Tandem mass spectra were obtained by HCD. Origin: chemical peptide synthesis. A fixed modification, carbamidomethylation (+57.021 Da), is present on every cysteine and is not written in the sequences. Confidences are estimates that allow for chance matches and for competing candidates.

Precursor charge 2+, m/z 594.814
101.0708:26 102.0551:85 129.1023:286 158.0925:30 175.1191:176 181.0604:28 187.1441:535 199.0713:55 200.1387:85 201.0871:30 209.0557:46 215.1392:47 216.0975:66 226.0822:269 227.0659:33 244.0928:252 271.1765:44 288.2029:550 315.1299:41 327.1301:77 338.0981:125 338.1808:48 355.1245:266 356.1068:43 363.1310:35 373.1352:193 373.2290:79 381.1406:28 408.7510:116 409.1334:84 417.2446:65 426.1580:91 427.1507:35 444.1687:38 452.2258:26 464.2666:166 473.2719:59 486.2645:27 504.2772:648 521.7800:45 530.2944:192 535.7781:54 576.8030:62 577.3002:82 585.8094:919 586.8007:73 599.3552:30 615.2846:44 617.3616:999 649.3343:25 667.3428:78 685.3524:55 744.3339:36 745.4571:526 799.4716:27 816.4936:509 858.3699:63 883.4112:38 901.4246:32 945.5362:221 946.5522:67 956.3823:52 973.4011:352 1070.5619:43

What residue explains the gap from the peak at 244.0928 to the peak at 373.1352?
A residue mass of 129.0426, that of glutamate (E), matches the observed gap of 129.0424.

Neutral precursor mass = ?
That works out to 1187.613 Da: (m/z − 1.00728) × 2.

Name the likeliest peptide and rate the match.
ENEAKLSELR - firm

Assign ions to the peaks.
102.0551 [a1], 158.0925 [y1-NH3], 175.1191 [y1], 200.1387 [int AK], 201.0871 [int EA], 216.0975 [a2], 226.0822 [b2-H2O], 227.0659 [b2-NH3], 244.0928 [b2], 271.1765 [y2-NH3], 288.2029 [y2], 315.1299 [int NEA], 355.1245 [b3-H2O], 356.1068 [b3-NH3], 373.1352 [b3], 373.2290 [y6 2+], 408.7510 [y7 2+], 417.2446 [y3], 426.1580 [b4-H2O], 427.1507 [b4-NH3], 444.1687 [b4], 464.2666 [y8-H2O 2+], 473.2719 [y8 2+], 486.2645 [y4-H2O], 504.2772 [y4], 521.7800 [y9-NH3 2+], 530.2944 [y9 2+], 585.8094 [precursor-H2O 2+], 599.3552 [y5-H2O], 617.3616 [y5], 667.3428 [b6-H2O], 685.3524 [b6], 745.4571 [y6], 799.4716 [y7-NH3], 816.4936 [y7], 883.4112 [b8-H2O], 901.4246 [b8], 945.5362 [y8]

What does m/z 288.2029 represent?
Peak at m/z 288.2029, assigned y2: the last 2 residues (LR), charge 1+.